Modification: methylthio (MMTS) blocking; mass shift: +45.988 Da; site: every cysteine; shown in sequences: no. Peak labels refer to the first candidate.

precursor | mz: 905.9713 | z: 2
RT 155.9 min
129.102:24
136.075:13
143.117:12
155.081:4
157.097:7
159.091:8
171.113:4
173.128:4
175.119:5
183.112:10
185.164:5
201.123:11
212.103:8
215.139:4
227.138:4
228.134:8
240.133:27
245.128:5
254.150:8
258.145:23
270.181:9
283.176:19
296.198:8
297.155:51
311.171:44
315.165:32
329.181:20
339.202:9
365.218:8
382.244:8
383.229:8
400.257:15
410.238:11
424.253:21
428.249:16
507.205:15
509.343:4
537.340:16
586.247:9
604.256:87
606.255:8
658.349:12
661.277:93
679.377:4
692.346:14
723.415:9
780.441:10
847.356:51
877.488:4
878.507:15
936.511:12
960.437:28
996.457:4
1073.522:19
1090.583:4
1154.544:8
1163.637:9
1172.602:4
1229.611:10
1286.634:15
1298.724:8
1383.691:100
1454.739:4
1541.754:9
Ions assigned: y5 (507.205), y6 (604.256), y7 (661.277), y8 (847.356), y9 (960.437), y10 (1073.522), y12 (1229.611), y13 (1286.634), y14 (1383.691), y14++ (692.346), y16 (1541.754), b2 (157.097), b3 (270.181), b5 (428.249), b4-H2O (339.202), b5-H2O (410.238), a2 (129.102), a5 (400.257), internal-GI-CO (143.117), internal-PG (155.081), internal-GI (171.113), internal-IS-CO (173.128), internal-IS-H2O (183.112), internal-IS (201.123), internal-PGG (212.103), internal-GIS-H2O (240.133), internal-GIS (258.145), internal-PGGV (311.171), internal-GISA (329.181), internal-PGGVL (424.253), internal-PGGVLL (537.340), imm W (159.091)
Matches:
1. VGISAPGGVLLWGPPGCGK (0.99)
Mods: only the fixed ones
Formula: C82H131N21O21S2
Precursor error: +0.6 ppm
Bonds covered: 11 of 18
Source protein: Ribosome biogenesis ATPase RIX7 (RIX7, Q07844)
Protein positions: 562-580
Precursor neutral mass: 1809.928 Da
Residues the ladder does not order: V1-G2, S4-A5, G8-V9, P15-K19

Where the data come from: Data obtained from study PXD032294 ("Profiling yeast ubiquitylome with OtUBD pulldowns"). Organism: Saccharomyces cerevisiae. Sample details: material: whole cell lysate, affinity pulldown eluate; medium: YPD; time: mid-exponential phase. Digested with trypsin. Spectra from Q Exactive.